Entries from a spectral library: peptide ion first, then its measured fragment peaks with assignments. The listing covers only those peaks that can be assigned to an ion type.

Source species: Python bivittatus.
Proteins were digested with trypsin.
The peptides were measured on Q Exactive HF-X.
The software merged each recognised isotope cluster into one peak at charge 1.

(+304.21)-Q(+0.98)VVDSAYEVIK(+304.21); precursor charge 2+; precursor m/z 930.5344
136.076 10 imm. Y
274.103 8 int(DSA)
293.113 4 int(YE)
305.214 23 cleaved tag
406.262 8 a1
434.257 62 b1
451.320 100 y1
505.330 7 a2
533.325 38 b2
564.404 54 y2
632.394 29 b3
663.472 28 y3
747.421 59 b4
792.515 9 y4
816.442 7 b5-H2O
834.453 21 b5
877.496 6 a6
887.479 9 b6-H2O
905.490 39 b6
955.578 8 y5
1026.617 9 y6
1040.559 6 a7
1068.552 27 b7
1113.646 32 y7
1169.601 5 a8
1197.595 62 b8
1228.675 18 y8
1296.663 48 b9
1327.742 10 y9
1426.807 9 y10
How sure: 99%

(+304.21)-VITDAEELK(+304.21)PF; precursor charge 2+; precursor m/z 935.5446
120.081 8 imm. F
263.139 5 y2
305.214 43 cleaved tag
376.288 14 a1
404.283 48 b1
517.367 22 b2
530.362 5 int(K(+304.21)P)
546.393 4 int(LK(+304.21))
618.415 7 b3
675.437 4 int(ELK(+304.21))
695.441 16 y3
733.442 27 b4
808.524 6 y4
933.522 18 b6
937.567 3 y5
1034.568 3 a7
1062.564 33 b7
1137.647 9 y7
1147.649 2 a8
1175.649 27 b8
1353.727 5 y9
1466.812 4 y10
1579.953 17 a9
1607.950 100 b9
1870.081 63 prec
How sure: 99%

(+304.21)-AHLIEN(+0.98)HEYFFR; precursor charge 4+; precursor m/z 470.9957
110.072 100 imm. H
112.087 2 imm. R-NH3
120.081 14 imm. F
136.076 9 imm. Y
158.092 4 y1-NH3
175.119 16 y1
199.180 10 int(LI-CO)
223.155 2 int(HL-CO)
227.175 3 int(LI)
251.150 3 int(HL)
267.109 3 int(HE)
283.143 3 int(YF-CO)
305.161 8 y2-NH3
305.214 5 cleaved tag
311.139 2 int(YF)
322.187 10 y2
348.257 10 a1
364.125 7 int(EN(+0.98)H-H2O)
376.251 57 b1
382.136 6 int(EN(+0.98)H)
452.229 3 y3-NH3
485.316 8 a2
513.310 74 b2
598.399 5 a3
626.394 23 b3
632.320 35 y4
711.483 3 a4
739.478 5 b4
743.353 6 y5-H2O
761.362 33 y5
868.521 5 b5
898.421 23 y6
983.548 11 b6
995.436 5 y7-H2O
1013.448 11 y7
1092.611 12 a7
1102.596 3 b7-H2O
1120.606 11 b7
1124.480 11 y8-H2O
1142.490 7 y8
1237.563 3 y9-H2O
1249.649 3 b8
1255.576 2 y9
How sure: 99%

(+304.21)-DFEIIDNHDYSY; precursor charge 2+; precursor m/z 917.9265
110.072 73 imm. H
224.114 5 int(NH-CO)
251.103 6 y2-H2O
252.109 11 int(NH)
253.093 25 int(HD)
269.113 5 y2
305.214 4 cleaved tag
367.136 20 int(DNH)
416.156 4 int(HDY)
420.242 24 b1
482.163 17 int(DNHD)
530.199 3 int(NHDY)
567.310 9 b2
668.358 5 a3
684.263 10 y5
693.336 6 b9-H2O^2
696.353 61 b3
781.442 10 a4
798.305 6 y6
809.437 65 b4
913.332 3 y7
922.521 32 b5
1037.548 50 b6
1123.596 6 a7
1151.590 44 b7
1260.654 10 a8
1288.650 20 b8
1386.650 36 b9-NH3
1403.676 100 b9
1538.745 11 a10
1549.714 4 b10-NH3
1566.738 10 b10
1635.759 10 b11-H2O
1653.770 6 b11
1834.842 8 prec
How sure: 99%

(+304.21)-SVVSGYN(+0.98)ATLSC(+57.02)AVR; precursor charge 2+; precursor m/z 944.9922
175.119 30 y1
257.161 4 y2-NH3
305.214 14 cleaved tag
319.107 4 int(SC(+57.02)A)
345.224 4 y3
364.252 6 a1
392.246 43 b1
463.320 13 a2
473.305 8 b2-H2O
491.315 41 b2
505.255 5 y4
562.388 8 a3
590.383 42 b3
592.286 8 y5
677.415 16 b4
705.371 6 y6
734.437 13 b5
806.420 10 y7
869.506 8 a6
877.456 100 y8
897.500 20 b6
936.487 12 prec-NH3^2
992.483 17 y9
1012.527 49 b7
1066.547 6 b8-NH3
1083.564 11 b8
1166.600 5 b9-H2O
1184.612 7 b9
1212.567 17 y11
1279.685 4 b10-H2O
1297.693 4 b10
How sure: 99%

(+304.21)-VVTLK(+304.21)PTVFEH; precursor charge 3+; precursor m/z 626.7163
110.072 57 imm. H
120.081 13 imm. F
156.077 100 y1
171.113 3 int(PT-CO)
181.097 8 int(PT-H2O)
199.108 6 int(PT)
267.109 22 y2-H2O
280.166 6 int(PTV-H2O)
285.119 12 y2
298.176 5 int(PTV)
305.214 17 cleaved tag
376.288 6 a1
404.283 20 b1
432.188 12 y3
503.351 13 b2
531.256 3 y4
546.393 3 int(LK(+304.21))
586.388 5 b3-H2O
604.398 17 b3
647.442 5 int(TLK(+304.21))
699.473 5 b4-H2O
717.484 9 b4
729.357 12 y6
746.509 6 int(VTLK(+304.21))
1121.790 8 a5
1149.785 83 b5
1319.892 6 a7
1329.875 10 b7-H2O
1347.886 20 b7
1418.959 11 a8
1428.943 4 b8-H2O
1446.953 19 b8
1474.858 3 y10
1566.028 6 a9
1594.022 11 b9
1695.069 3 a10
1723.064 9 b10
1878.132 9 prec
How sure: 99%